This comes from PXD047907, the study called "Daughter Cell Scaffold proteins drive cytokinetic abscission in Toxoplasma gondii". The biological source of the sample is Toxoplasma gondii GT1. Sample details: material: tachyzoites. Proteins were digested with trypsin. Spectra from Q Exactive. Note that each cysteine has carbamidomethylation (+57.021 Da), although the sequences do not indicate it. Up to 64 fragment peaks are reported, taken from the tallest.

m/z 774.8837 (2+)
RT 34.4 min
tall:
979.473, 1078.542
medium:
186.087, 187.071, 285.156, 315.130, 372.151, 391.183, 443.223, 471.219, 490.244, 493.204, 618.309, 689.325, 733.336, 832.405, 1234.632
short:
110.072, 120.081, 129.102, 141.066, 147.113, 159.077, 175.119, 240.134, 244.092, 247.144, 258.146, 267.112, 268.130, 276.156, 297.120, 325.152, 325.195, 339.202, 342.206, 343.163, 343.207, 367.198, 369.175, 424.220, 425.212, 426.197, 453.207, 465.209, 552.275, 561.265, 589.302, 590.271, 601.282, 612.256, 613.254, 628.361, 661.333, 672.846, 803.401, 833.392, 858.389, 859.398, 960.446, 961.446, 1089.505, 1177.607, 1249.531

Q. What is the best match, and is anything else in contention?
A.
- GEQGVVFVDQVDEK	very high

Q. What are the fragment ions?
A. y1 (147.113), y2 (276.156), y3 (391.183), y5 (618.309), y6 (733.336), y7 (832.405), y8 (979.473), y9 (1078.542), y10 (1177.607), y11 (1234.632), b2 (187.071), b3 (315.130), b4 (372.151), b5 (471.219), y1-18 (129.102), y2-18 (258.146), y5-17 (601.282), y12-18(2+) (672.846), b3-18 (297.120), b5-18 (453.207), b6-18 (552.275), a2 (159.077), a5 (443.223), QG internal (186.087), DQ internal (244.092), VF internal (247.144), QGV internal (285.156), VDQ internal (343.163), immonium F (120.081)

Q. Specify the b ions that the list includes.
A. b2, b3, b4 and b5.